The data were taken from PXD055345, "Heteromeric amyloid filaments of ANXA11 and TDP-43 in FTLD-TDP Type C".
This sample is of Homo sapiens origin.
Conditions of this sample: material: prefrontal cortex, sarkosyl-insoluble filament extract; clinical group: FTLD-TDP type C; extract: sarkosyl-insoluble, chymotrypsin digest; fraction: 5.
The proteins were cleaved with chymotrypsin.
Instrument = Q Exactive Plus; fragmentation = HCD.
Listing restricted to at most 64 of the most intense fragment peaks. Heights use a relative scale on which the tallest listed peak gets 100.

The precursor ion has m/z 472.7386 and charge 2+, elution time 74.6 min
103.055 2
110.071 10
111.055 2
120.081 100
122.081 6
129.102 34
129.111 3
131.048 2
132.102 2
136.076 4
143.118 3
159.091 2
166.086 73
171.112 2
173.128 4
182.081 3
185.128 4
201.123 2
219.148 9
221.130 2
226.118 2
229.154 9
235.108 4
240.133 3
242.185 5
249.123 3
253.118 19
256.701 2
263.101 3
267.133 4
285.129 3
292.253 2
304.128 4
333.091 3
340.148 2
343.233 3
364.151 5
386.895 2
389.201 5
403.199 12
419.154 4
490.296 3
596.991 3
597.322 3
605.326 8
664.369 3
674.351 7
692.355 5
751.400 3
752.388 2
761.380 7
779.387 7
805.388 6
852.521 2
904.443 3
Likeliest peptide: KLTFDSSF
Confidence: very strong
Could also be: nothing close
Modified residues: none | Theoretical neutral mass: 943.4651 Da | Mass error: -2.6 ppm | Intensity explained: 59% | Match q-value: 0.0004 | Species: Homo sapiens | Observed mass: 943.463 Da | Residues whose order the peaks leave open: K1-L2
Interpreted peaks: F immonium (120.081); y1 (166.086); y2-H2O (235.108); b2 (242.185); int TF (249.123); y2 (253.118); int FD (263.101); y3 (340.148); b3 (343.233); int TFD (364.151); b4 (490.296); b5 (605.326); b6-H2O (674.351); b6 (692.355); b7-H2O (761.380); b7 (779.387)